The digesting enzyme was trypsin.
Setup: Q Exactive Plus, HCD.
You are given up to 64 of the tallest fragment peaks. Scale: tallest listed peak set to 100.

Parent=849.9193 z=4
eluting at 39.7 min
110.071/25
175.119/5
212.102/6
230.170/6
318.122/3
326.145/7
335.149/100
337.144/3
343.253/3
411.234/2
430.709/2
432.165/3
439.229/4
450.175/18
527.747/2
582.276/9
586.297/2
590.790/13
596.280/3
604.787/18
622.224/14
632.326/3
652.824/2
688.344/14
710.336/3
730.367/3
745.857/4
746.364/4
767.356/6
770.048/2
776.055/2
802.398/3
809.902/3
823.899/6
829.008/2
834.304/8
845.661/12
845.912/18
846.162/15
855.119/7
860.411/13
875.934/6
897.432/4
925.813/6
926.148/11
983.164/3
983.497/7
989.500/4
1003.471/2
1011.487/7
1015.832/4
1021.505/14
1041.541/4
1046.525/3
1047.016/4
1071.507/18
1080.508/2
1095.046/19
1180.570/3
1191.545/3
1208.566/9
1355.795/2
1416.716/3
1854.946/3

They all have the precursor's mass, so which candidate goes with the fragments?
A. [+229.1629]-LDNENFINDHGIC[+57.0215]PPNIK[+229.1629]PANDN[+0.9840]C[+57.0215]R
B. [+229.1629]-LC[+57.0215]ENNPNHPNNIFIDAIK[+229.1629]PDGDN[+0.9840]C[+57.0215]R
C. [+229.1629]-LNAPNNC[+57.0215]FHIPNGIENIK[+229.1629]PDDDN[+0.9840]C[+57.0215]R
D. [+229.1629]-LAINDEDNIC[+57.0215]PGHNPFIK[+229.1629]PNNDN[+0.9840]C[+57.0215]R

B fits best.

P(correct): 99%
Interpreted peaks: [(175.119, "y1+"), (335.149, "y2+"), (450.175, "y3+"), (622.224, "y5+"), (834.304, "y7+"), (596.280, "y8++"), (652.824, "y9++"), (688.344, "y10++"), (745.857, "y11++"), (802.398, "y12++"), (875.934, "y13++"), (989.500, "y15++"), (1046.525, "y16++"), (1095.046, "y17++"), (730.367, "y17+++"), (776.055, "y18+++"), (343.253, "b1+"), (632.326, "b3+"), (746.364, "b4+"), (860.411, "b5+"), (1071.507, "b7+"), (1208.566, "b8+"), (604.787, "b8++"), (710.336, "b10++"), (767.356, "b11++"), (823.899, "b12++"), (897.432, "b13++"), (1011.487, "b15++"), (855.119, "b18+++"), (925.813, "b20+++"), (1416.716, "b21++"), (983.164, "b22+++"), (1021.505, "b23+++"), (318.122, "y2-NH3+"), (432.165, "y3-H2O+"), (1180.570, "a8+"), (845.661, "parent-NH3++++"), (212.102, "internal NP"), (326.145, "internal NNP"), (439.229, "internal PNNI"), (586.297, "internal PNNIF"), (110.071, "imm. H"), (230.170, "intact tag"), (845.912, "parent-NH3++++ 13C"), (846.162, "parent-NH3++++ 13C2"), (926.148, "b20+++ 13C"), (983.497, "b22+++ 13C")]